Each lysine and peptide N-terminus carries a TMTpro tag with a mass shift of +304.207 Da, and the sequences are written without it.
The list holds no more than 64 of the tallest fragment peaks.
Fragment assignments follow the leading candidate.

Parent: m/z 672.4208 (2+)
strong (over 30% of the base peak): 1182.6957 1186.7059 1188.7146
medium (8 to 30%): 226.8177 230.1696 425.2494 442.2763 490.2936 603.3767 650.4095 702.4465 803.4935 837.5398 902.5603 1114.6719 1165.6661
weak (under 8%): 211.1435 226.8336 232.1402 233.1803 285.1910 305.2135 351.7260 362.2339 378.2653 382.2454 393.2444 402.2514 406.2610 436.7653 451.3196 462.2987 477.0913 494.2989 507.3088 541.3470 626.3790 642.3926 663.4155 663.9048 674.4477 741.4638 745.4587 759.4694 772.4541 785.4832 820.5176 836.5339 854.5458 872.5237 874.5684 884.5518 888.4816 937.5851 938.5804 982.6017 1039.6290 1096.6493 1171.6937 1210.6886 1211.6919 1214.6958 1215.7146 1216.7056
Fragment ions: 232.1402 (y2), 305.2135 (tag ion), 362.2339 (b1), 425.2494 (y4-NH3), 442.2763 (y4), 462.2987 (a2), 490.2936 (b2), 541.3470 (y5), 603.3767 (b3), 642.3926 (y6), 663.4155 (parent-H2O(2+)), 663.9048 (parent-NH3(2+)), 674.4477 (a4), 702.4465 (b4), 741.4638 (y7), 785.4832 (b5-H2O), 803.4935 (b5), 836.5339 (y8-H2O), 854.5458 (y8), 874.5684 (a6), 884.5518 (b6-H2O), 902.5603 (b6), 982.6017 (y9)
Proposed sequence: GQLVTVPLGR, probability 0.99
Modified residues: only the fixed ones | Monoisotopic mass: 1342.8257 Da | Precursor mass error: +1.0 ppm | Share of listed intensity explained: 27% | Bond coverage: 7 of 9 | Protein: Replication restart protein PriA (priA, Q6MGZ0) | Taxon: Bdellovibrio bacteriovorus | Order not shown by the fragments: P7-L8, G9-R10

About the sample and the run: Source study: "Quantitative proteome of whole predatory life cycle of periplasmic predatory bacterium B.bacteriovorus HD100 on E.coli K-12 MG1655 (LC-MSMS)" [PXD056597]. Sampled organism(s): Bdellovibrio bacteriovorus HD100. Sample conditions: strain: HD100 and K-12 MG1655; material: cell pellet; genotype: wild type; medium: Ca/HEPES buffer. The protein sample was treated with trypsin for digestion. Spectrometer: Orbitrap Fusion Lumos.